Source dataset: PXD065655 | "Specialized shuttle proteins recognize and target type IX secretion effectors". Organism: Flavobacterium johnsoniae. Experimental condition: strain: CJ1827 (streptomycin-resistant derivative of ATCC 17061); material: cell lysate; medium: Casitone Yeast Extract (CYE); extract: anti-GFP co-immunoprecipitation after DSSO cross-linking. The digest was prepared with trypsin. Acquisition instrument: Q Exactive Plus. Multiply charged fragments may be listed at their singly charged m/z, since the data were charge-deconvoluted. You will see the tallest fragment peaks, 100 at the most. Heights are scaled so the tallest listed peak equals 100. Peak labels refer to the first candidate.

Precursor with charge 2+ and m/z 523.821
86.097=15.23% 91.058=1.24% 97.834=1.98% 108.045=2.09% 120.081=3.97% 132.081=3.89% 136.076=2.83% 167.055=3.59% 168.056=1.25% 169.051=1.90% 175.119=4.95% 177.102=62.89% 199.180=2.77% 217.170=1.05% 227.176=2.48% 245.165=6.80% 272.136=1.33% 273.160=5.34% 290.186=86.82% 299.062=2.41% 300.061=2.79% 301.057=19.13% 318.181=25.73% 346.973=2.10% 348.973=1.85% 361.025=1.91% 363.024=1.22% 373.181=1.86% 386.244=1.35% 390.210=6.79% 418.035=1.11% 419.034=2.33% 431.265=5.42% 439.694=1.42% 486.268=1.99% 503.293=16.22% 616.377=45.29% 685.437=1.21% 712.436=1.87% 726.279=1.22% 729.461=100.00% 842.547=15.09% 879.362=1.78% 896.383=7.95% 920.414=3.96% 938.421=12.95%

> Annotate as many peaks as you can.
175.119	y1
390.210	y3
503.293	y4
616.377	y5
729.461	y6
842.547	y7
318.181	b2
431.265	b3
272.136	y2-NH3
373.181	y3-NH3
486.268	y4-NH3
712.436	y6-NH3
177.102	a1
290.186	a2
199.180	internal LI-CO
227.176	internal LI
86.097	imm(L/I)
120.081	imm(F)

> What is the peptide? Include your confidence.
(cam)-FLIILTNR - high

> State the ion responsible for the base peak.
Peak at m/z 729.461, assigned y6: the last 6 residues (IILTNR), charge 1+.

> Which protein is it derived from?
CubicO group peptidase, beta-lactamase class C family (SAMN05444388_102367, A0A1M5J3V2), residues 402 to 409; number of other genes with the same peptide: 1.

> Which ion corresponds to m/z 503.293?
At m/z 503.293: y4, corresponding to the last 4 residues (LTNR), charge 1+.